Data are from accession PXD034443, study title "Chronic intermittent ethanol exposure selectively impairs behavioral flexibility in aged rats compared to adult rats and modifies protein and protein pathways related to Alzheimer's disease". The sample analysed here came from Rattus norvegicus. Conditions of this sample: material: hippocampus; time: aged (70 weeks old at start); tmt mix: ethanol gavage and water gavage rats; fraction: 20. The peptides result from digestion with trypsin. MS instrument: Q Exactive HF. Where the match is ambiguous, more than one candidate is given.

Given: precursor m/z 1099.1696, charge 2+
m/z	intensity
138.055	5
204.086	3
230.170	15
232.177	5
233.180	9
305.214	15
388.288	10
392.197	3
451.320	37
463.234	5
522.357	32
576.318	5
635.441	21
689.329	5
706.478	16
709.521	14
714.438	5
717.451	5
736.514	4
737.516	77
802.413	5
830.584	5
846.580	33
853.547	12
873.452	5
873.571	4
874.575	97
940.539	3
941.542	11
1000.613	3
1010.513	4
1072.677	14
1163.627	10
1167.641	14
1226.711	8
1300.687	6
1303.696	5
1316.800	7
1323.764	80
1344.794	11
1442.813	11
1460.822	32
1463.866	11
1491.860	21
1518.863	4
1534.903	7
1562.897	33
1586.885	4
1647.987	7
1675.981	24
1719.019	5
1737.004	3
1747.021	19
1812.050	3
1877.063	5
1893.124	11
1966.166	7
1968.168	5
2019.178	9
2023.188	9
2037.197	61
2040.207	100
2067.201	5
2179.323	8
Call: [TMTpro]-K[TMTpro]HPEPFFALAK[TMTpro] [firm]
Mass error: +0.3 ppm
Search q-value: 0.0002
Precursor neutral mass: 2196.325 Da
Order not shown by the fragments: E4-P5
What each peak is:
138.055	5	?
204.086	3	?
230.170	15	?
232.177	5	?
233.180	9	?
305.214	15	whole tag
388.288	10	?
392.197	3	internal PFF
451.320	37	y1
463.234	5	internal PFFA
522.357	32	y2
576.318	5	internal PFFAL
635.441	21	y3
689.329	5	internal PEPFFA
706.478	16	y4
709.521	14	a1
714.438	5	?
717.451	5	?
736.514	4	?
737.516	77	b1
802.413	5	?
830.584	5	?
846.580	33	a2
853.547	12	y5
873.452	5	?
873.571	4	?
874.575	97	b2
940.539	3	?
941.542	11	?
1000.613	3	y6
1010.513	4	?
1072.677	14	?
1163.627	10	?
1167.641	14	?
1226.711	8	y8
1300.687	6	?
1303.696	5	?
1316.800	7	a6
1323.764	80	y9
1344.794	11	b6
1442.813	11	y10-H2O
1460.822	32	y10
1463.866	11	a7
1491.860	21	b7
1518.863	4	?
1534.903	7	a8
1562.897	33	b8
1586.885	4	?
1647.987	7	a9
1675.981	24	b9
1719.019	5	a10
1737.004	3	?
1747.021	19	b10
1812.050	3	?
1877.063	5	?
1893.124	11	?
1966.166	7	?
1968.168	5	?
2019.178	9	?
2023.188	9	?
2037.197	61	?
2040.207	100	?
2067.201	5	?
2179.323	8	?